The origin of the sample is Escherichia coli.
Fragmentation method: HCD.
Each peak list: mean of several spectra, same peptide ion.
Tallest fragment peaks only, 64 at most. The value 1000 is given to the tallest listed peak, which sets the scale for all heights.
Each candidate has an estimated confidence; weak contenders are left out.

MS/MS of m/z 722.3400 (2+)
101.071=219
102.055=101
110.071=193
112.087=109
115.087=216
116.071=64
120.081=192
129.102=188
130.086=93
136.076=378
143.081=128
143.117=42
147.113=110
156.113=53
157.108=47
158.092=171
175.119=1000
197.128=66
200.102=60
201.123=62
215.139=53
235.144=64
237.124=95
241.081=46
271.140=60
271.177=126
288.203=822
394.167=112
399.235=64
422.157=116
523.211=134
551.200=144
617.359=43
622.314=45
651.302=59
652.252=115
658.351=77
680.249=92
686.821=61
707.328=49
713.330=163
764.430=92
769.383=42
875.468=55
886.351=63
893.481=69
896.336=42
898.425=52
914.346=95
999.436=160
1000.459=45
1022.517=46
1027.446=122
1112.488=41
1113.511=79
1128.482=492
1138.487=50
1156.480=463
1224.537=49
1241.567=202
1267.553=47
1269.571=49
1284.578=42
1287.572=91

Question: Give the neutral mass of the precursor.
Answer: 1442.665 Da, from (m/z − 1.00728) × 2.

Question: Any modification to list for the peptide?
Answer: Yes; a sodium ion in place of a proton on E4.

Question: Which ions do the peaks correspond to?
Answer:
y1 +R: 175.119
y2 +L: 288.203
y5 +SLE: 617.359
y6 +F: 764.430
y7 +E: 893.481
y8 +E: 1022.517
y10^2+ +QE[Cation:Na]: 651.302
y11^2+ +A: 686.821
b2 +AA: 143.081
b3 +Q: 271.140
b5 +E[Cation:Na]E: 551.200
b6 +E: 680.249
b8 +FS: 914.346
b9 +L: 1027.446
b10 +E: 1156.480
b11 +L: 1269.571
y1-H2O: 157.108
y1-NH3: 158.092
y2-NH3: 271.177
y3-H2O: 399.235
y7-H2O: 875.468
y10-NH3: 1284.578
b8-H2O: 896.336
a2: 115.087
a5: 523.211
a6: 652.252
a8: 886.351
a9: 999.436
a10: 1128.482
a11: 1241.567
precursor-H2O^2+: 713.330
internal AQ: 200.102
internal SL: 201.123
Q immonium: 101.071
E immonium: 102.055
R-NH3 immonium: 112.087
F immonium: 120.081

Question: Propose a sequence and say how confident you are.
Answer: AAQEEEFSLELR plus a sodium ion in place of a proton (+21.982 Da), site not determined
Reliability: 99%

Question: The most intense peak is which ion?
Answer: It is y1 at m/z 175.119: the last residue (R), charge 1+.

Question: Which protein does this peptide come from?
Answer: RNA polymerase-binding transcription factor DksA (dksA, P0ABS1), residues 76 to 87.

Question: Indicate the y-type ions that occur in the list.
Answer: y1, y2, y5, y6, y7, y8, y10 and y11.